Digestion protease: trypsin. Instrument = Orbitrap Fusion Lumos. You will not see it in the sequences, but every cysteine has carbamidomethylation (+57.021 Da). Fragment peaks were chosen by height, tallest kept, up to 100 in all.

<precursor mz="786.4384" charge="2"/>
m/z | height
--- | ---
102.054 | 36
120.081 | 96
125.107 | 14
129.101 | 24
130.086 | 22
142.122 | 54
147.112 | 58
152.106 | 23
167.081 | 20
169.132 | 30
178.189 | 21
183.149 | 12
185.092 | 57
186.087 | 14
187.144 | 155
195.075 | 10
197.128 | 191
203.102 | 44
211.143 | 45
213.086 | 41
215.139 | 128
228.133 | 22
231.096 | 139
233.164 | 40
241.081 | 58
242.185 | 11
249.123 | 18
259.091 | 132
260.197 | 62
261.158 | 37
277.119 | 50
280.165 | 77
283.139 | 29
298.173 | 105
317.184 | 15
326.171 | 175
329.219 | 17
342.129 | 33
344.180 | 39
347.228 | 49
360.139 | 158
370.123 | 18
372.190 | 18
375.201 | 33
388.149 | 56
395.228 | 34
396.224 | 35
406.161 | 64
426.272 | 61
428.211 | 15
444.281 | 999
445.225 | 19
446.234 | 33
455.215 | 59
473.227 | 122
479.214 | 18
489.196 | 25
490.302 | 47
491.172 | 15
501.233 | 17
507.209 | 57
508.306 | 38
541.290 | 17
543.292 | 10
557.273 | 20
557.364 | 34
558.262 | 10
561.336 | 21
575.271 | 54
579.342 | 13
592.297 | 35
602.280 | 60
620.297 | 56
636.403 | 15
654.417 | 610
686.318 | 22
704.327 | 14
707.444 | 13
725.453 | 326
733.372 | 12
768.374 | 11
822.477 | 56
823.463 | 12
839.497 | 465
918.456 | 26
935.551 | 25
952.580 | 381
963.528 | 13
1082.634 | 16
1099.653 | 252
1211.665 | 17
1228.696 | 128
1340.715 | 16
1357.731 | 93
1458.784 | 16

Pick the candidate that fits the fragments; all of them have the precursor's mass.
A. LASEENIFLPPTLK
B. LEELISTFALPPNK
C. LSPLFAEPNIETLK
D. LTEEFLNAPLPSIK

The answer is LTEEFLNAPLPSIK, option D.

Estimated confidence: confident, 99%
Fragment ions:
| m/z | ion |
|---|---|
| 444.28 | y4 |
| 654.42 | y6 |
| 839.50 | y8 |
| 952.58 | y9 |
| 725.45 | y7 |
| 1099.65 | y10 |
| 197.13 | b2-H2O |
| 326.17 | b3-H2O |
| 360.14 | internal-TEE |
| 187.14 | a2 |
| 231.10 | internal-TE |
| 259.09 | internal-EE |
| 215.14 | b2 |
| 1228.70 | y11 |
| 473.23 | b4 |
| 120.08 | F immonium |
| 1357.73 | y12 |
| 406.16 | internal-EEF |
| 260.20 | y2 |
| 426.27 | y4-H2O |
| 602.28 | b5-H2O |
| 455.22 | b4-H2O |
| 147.11 | y1 |
| 241.08 | internal-EE-H2O |
| 507.21 | internal-TEEF |
| 185.09 | internal-PS |
| 822.48 | y8-NH3 |
| 620.30 | b5 |
| 388.15 | internal-EEF-H2O |
| 277.12 | internal-EF |
| 347.23 | y3 |
| 211.14 | internal-PL |
| 203.10 | internal-TE-CO |
| 213.09 | internal-TE-H2O |
| 233.16 | internal-FL-CO |
| 344.18 | b3 |
| 261.16 | internal-FL |
| 102.05 | E immonium |
| 396.22 | internal-LNAP |
| 592.30 | a5 |
| 557.36 | y5 |
| 395.23 | internal-PLPS |
| 342.13 | internal-TEE-H2O |
| 375.20 | internal-FLN |
| 283.14 | internal-NAP |
| 918.46 | b8 |
| 935.55 | y9-NH3 |
| 129.10 | y1-H2O |
| 130.09 | y1-NH3 |
| 228.13 | internal-LN |
| 167.08 | internal-PS-H2O |
| 445.23 | a4 |
| 249.12 | internal-EF-CO |
| 329.22 | y3-H2O |
| 1211.67 | y11-NH3 |
| 1458.78 | y13 |
| 1340.72 | y12-NH3 |
| 636.40 | y6-H2O |
| 186.09 | internal-NA |
| 707.44 | y7-H2O |
| 733.37 | b6 |
| 183.15 | internal-PL-CO |
| 242.19 | y2-H2O |